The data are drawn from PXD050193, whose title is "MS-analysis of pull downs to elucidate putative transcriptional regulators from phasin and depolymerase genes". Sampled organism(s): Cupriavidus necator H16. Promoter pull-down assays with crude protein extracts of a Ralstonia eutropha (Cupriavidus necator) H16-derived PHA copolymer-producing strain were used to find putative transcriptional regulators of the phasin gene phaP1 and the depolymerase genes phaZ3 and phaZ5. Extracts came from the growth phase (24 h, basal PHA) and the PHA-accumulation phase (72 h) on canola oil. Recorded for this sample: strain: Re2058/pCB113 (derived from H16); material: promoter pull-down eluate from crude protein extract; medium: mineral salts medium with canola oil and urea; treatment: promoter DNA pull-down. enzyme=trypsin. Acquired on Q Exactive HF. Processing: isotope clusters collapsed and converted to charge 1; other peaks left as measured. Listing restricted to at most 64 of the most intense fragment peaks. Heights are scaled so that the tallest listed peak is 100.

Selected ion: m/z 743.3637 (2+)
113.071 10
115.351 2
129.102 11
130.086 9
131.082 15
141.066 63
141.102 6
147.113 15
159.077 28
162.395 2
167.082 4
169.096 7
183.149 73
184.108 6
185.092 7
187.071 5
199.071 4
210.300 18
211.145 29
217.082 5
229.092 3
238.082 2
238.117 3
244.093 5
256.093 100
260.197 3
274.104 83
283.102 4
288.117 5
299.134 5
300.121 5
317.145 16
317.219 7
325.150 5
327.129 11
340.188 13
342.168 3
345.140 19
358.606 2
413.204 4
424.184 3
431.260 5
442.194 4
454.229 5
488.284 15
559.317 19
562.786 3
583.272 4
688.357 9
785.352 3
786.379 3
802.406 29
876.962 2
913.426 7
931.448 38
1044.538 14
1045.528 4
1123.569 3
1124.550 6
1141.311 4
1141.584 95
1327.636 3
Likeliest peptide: GTDAPIENEAGNGLK
Est. probability: 99%
Molecular formula: C61H100N18O25
Theoretical neutral mass: 1484.7107 Da
Intensity explained: 88%
Bonds covered: 13 of 14
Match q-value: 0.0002
Organism: Cupriavidus necator
Peak labels: {"y1-H2O+": 129.102, "y1-NH3+": 130.086, "a2+": 131.082, "b2-H2O+": 141.066, "int AP-CO": 141.102, "y1+": 147.113, "b2+": 159.077, "int AP": 169.096, "int PI-CO": 183.149, "int DA": 187.071, "int TD-H2O": 199.071, "int PI": 211.145, "int TD": 217.082, "int GNG": 229.092, "int EN": 244.093, "b3-H2O+": 256.093, "y2+": 260.197, "b3+": 274.104, "int TDA": 288.117, "a4+": 317.145, "y3+": 317.219, "b4-H2O+": 327.129, "int PIE": 340.188, "b4+": 345.140, "b5-H2O+": 424.184, "y4+": 431.260, "b5+": 442.194, "int PIEN": 454.229, "y5+": 488.284, "y6+": 559.317, "y11-NH3++": 562.786, "int PIENE": 583.272, "y7+": 688.357, "y8+": 802.406, "y9+": 931.448, "y10+": 1044.538, "y11-H2O+": 1123.569, "y11-NH3+": 1124.550, "y11+": 1141.584, "y13+": 1327.636}